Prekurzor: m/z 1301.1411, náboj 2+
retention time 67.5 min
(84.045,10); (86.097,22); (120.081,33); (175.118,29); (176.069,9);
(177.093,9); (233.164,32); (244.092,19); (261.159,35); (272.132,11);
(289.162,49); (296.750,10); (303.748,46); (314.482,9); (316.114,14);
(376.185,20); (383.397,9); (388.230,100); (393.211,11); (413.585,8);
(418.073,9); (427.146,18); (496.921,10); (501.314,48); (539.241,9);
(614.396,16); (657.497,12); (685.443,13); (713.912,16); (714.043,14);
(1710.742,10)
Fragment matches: 175.118 -> y1 +R, 289.162 -> y2 +N, 388.230 -> y3 +V, 501.314 -> y4 +I, 614.396 -> y5 +L, 685.443 -> y6 +A, 261.159 -> b2 +FL, 376.185 -> b3 +D, 272.132 -> y2-NH3, 233.164 -> a2, 244.092 -> DQ internal, 316.114 -> GEE internal, 84.045 -> imm E-H2O, 86.097 -> imm L/I, 120.081 -> imm F
Interpretation: FLDQGEEIATEDIDNPEALIVNR
Assignment confidence: 90%
Mods: none
Molecular formula: C112H177N29O42
Calculated mass: 2600.2606 Da
From protein: Contains 4VR domain (FTRO_0013440, A0A3F3H134)
Protein's organism: Fructobacillus tropaeoli
Neutral mass: 2600.268 Da
Order not fixed by the main ion series: F1-L2, Q4-E17

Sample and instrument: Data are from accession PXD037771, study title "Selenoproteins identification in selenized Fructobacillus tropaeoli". The sample material stems from Fructobacillus tropaeoli. Recorded for this sample: strain: CRL 2034; material: cell-free extract; medium: MRSf; time: 24 h growth; extract: size-exclusion chromatography selenium peak fraction, trypsin digest. Proteins were subjected to digestion with trypsin. The spectra come from Q Exactive HF, and fragmentation was by HCD.